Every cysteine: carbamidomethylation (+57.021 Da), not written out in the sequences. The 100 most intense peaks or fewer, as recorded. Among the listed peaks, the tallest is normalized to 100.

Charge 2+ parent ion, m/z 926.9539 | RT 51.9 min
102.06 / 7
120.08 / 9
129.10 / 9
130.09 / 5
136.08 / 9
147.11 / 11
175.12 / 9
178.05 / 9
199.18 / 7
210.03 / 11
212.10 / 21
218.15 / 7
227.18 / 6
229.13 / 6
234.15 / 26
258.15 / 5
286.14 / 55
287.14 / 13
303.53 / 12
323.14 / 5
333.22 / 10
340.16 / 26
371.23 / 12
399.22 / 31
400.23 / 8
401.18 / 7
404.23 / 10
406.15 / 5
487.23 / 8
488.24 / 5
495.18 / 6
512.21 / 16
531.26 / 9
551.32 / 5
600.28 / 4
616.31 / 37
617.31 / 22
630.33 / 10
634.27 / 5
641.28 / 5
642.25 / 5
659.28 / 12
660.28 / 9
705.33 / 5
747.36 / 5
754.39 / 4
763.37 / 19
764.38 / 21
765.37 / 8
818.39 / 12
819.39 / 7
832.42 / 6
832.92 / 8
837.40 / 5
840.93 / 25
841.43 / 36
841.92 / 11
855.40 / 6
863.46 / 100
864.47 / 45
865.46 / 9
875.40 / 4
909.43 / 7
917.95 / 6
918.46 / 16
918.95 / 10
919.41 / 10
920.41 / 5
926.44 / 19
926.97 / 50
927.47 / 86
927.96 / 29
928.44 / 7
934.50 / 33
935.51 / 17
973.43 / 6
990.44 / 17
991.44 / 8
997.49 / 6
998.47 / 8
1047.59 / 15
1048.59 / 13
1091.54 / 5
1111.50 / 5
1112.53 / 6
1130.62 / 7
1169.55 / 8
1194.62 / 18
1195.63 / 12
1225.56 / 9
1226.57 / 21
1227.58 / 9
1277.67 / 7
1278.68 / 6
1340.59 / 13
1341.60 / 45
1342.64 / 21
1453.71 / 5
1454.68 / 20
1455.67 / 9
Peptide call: GDPNQFM[+15.9949]LAPGSAFAVSK [99%]
Formula: C82H125N21O26S | Theoretical neutral mass: 1851.8825 Da | Share of listed intensity explained: 41% | Bonds covered: 10 of 17 | Protein match: Extracellular solute-binding protein (KB449_27275, A0ABT6TPD2) | Observed mass: 1851.893 Da | Order taken from the database: G1-D2, P3-Q5, P10-A13, F14-A15
Assigned peaks:
- F immonium, 120.08
- y1-H2O, 129.10
- y1-NH3, 130.09
- y1, 147.11
- y2, 234.15
- internal-AVS, 258.15
- y3, 333.22
- internal-PNQ, 340.16
- internal-PNQF, 487.23
- internal-PNQF 13C, 488.24
- b5-NH3, 495.18
- b5, 512.21
- internal-PGSAFA, 531.26
- y5, 551.32
- internal-PNQFM[+15.9949], 634.27
- b6-H2O, 641.28
- b6-NH3, 642.25
- b6, 659.28
- b6 13C, 660.28
- internal-PNQFM[+15.9949]L, 747.36
- y16-NH3++, 832.42
- y16-NH3++ 13C, 832.92
- y16++, 840.93
- y16++ 13C, 841.43
- y16++ 13C2, 841.92
- b8-CH4SO, 855.40
- y9, 863.46
- y9 13C, 864.47
- y9 13C2, 865.46
- prec-H2O++, 917.95
- b8, 919.41
- b8 13C, 920.41
- y10, 934.50
- y10 13C, 935.51
- b9, 990.44
- b9 13C, 991.44
- y11, 1047.59
- y11 13C, 1048.59
- y12-CH4SO, 1130.62
- y12, 1194.62
- y12 13C, 1195.63
Likely interfering peptide: GDIIIDGGNAYFPDTQR (2+), giving y1 175.12, b3 286.14, b4 399.22, y5 616.31, y6 763.37, y7 926.44, y11 1225.56, y12 1340.59

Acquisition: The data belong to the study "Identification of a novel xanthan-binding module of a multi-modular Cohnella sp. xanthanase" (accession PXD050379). Organism: Cohnella sp. Proteins were subjected to digestion with trypsin. Data were collected with HCD fragmentation on Q Exactive HF.